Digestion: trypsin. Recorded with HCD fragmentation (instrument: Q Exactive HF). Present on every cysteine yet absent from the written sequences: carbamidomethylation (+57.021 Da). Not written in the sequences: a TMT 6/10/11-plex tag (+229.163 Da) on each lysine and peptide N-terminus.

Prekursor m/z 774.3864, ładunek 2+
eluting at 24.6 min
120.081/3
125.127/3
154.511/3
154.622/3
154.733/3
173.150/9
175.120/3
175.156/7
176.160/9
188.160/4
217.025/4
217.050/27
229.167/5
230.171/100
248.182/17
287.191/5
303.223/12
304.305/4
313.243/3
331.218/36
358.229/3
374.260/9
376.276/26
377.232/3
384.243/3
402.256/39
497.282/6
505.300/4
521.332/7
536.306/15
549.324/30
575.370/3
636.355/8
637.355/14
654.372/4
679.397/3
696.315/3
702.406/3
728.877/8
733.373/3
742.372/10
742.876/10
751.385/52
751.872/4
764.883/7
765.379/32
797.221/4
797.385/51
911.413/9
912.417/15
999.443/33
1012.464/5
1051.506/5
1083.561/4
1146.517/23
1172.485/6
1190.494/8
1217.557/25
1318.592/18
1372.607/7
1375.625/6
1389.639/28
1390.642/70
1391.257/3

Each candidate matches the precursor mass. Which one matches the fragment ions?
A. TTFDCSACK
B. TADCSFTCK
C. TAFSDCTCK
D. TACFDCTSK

Select C (TAFSDCTCK). How many b and y ions match? 6 for A, 10 for B, 16 for C and 6 for D.

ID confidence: 0.99
Identified fragments:
mz,ion
376.276,y1
536.306,y2
637.355,y3
797.385,y4
912.417,y5
999.443,y6
1146.517,y7
1217.557,y8
331.218,b1
402.256,b2
549.324,b3
636.355,b4
751.385,b5
911.413,b6
1012.464,b7
1172.485,b8
384.243,b2-H2O
733.373,b5-H2O
303.223,a1
374.260,a2
521.332,a3
765.379,parent-H2O++
120.081,Imm-F
230.171,intact tag